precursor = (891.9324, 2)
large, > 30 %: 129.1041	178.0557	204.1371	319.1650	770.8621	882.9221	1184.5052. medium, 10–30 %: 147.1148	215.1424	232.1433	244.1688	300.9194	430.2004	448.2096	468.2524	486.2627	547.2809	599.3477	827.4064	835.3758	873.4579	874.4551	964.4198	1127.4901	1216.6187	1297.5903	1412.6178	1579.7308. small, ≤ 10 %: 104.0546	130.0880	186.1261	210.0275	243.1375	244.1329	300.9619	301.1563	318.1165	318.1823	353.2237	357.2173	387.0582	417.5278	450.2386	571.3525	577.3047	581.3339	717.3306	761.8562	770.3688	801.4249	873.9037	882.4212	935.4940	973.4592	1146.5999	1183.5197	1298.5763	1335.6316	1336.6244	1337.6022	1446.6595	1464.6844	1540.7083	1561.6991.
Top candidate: EIKDLGYEC[+57.0215]QVEN[+0.9840]GK [99%]
Modified residues: carbamidomethylation on C9 and deamidation on N13
Monoisotopic mass: 1781.8142 Da
Precursor neutral mass: 1781.850 Da
Stretches of unproven order: C9-Q10
Labelled peaks:
129.10,y(1)-H2O
130.09,y(1)-NH3
147.11,y(1)
186.13,y(2)-H2O
204.14,y(2)
215.14,a(2)
243.14,b(2)
244.13,int KD
301.16,y(3)-H2O
319.17,y(3)
353.22,b(3)-H2O
357.22,int IKD
430.20,y(4)-H2O
448.21,y(4)
468.25,b(4)-H2O
486.26,b(4)
547.28,y(5)
571.35,a(5)
581.33,b(5)-H2O
599.35,b(5)
761.86,y(13)-H2O 2+
770.86,y(13) 2+
801.42,b(7)-H2O
827.41,y(14) 2+
835.38,y(7)
882.92,prec-H2O 2+
964.42,y(8)
1127.49,y(9)
1184.51,y(10)
1297.59,y(11)
1335.63,b(11)
1336.62,b(11) M+1
1412.62,y(12)
1464.68,b(12)
1540.71,y(13)
1561.70,b(13)-H2O

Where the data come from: Digestion enzyme: trypsin. The instrument was Q Exactive HF-X, and the fragmentation method was HCD.